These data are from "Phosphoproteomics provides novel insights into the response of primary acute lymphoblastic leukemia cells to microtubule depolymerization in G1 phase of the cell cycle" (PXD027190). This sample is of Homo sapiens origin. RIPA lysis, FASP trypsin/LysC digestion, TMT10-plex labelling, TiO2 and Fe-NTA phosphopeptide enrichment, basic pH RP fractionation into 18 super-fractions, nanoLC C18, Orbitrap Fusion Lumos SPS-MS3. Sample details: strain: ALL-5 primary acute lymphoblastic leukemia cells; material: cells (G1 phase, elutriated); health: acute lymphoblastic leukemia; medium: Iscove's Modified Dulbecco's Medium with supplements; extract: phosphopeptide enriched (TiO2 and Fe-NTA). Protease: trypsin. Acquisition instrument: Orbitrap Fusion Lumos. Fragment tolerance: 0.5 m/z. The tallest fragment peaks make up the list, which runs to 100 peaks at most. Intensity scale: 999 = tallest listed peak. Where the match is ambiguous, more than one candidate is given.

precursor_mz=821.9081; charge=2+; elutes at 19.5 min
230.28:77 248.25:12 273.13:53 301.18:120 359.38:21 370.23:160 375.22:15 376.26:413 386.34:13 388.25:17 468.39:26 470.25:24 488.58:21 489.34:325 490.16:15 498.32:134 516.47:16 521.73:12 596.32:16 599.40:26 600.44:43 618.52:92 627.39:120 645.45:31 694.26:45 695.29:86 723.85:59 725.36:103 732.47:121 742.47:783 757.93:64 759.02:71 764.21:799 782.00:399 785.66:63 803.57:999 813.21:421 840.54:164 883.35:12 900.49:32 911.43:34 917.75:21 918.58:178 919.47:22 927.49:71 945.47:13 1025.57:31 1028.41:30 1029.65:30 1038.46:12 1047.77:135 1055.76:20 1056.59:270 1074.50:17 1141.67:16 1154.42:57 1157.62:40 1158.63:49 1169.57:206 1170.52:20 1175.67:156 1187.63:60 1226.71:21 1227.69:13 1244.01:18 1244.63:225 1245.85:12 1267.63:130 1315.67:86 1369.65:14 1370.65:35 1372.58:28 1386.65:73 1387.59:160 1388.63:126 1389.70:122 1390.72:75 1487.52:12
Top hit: [TMT6plex]-AS[Phospho]QEDANEIK[TMT6plex] [99%]
Mods: a TMT 6/10/11-plex tag on the N-terminus, phosphorylation on S2 and a TMT 6/10/11-plex tag on K10 | Mass error: -0.0 ppm | Intensity explained: 68% | Cleavages seen: 9 of 9 | From protein: E3 ubiquitin-protein ligase BRE1A (RNF20, Q5VTR2) | Residues: 552-561 | Measured neutral mass: 1641.802 Da | Residues the ladder does not order: none
Annotated peaks: 273.13 [a(1)] | 301.18 [b(1)] | 359.38 [y(1)-NH3] | 370.23 [b(2)-H3PO4] | 376.26 [y(1)] | 468.39 [b(2)] | 489.34 [y(2)] | 490.16 [y(2) isotope] | 498.32 [b(3)-H3PO4] | 600.44 [y(3)-H2O] | 618.52 [y(3)] | 627.39 [b(4)-H3PO4] | 725.36 [b(4)] | 732.47 [y(4)] | 742.47 [b(5)-H3PO4] | 785.66 [y(5)-H2O] | 803.57 [y(5)] | 813.21 [precursor-H2O++] | 840.54 [b(5)] | 900.49 [y(6)-H2O] | 911.43 [b(6)] | 918.58 [y(6)] | 919.47 [y(6) isotope] | 927.49 [b(7)-H3PO4] | 1025.57 [b(7)] | 1029.65 [y(7)-H2O] | 1047.77 [y(7)] | 1056.59 [b(8)-H3PO4] | 1154.42 [b(8)] | 1157.62 [y(8)-H2O] | 1158.63 [y(8)-NH3] | 1169.57 [b(9)-H3PO4] | 1170.52 [b(9)-H3PO4 isotope] | 1175.67 [y(8)] | 1244.63 [y(9)-H3PO4] | 1267.63 [b(9)]